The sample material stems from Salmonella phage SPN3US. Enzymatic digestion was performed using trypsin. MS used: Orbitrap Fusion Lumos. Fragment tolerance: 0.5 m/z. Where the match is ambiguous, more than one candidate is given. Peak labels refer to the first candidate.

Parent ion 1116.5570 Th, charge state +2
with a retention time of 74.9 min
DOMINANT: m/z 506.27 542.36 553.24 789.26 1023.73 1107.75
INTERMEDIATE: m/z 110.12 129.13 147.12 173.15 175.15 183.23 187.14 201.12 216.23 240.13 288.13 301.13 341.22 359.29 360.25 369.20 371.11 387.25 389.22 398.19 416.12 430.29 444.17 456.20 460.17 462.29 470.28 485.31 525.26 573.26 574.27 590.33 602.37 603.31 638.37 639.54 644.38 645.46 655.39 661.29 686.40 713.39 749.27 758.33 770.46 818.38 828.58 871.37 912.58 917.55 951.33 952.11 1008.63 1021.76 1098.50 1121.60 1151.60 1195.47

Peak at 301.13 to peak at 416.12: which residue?
Gap of 114.99 observed, consistent with residue mass 115.03 for aspartate (D).

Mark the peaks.
  129.13 y1-H2O+
  147.12 y1+
  201.12 y2-NH3+
  301.13 b2+
  398.19 b3-H2O+
  416.12 b3+
  485.31 y5+
  525.26 a4+ or y6-NH3+
  542.36 y6+
  553.24 b4+
  638.37 y7-NH3+
  655.39 y7+
  749.27 b6+
  770.46 y8+
  789.26 b14++
  818.38 b7-H2O+
  1107.75 parent-H2O++
  1151.60 y12-NH3+

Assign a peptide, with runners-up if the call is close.
HYDHPVSPMDVALDIGPGLAK
Probability: 0.99
Not ruled out: none found

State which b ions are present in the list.
b2, b3, b4, b6 and b14.

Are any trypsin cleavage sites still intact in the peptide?
It has none.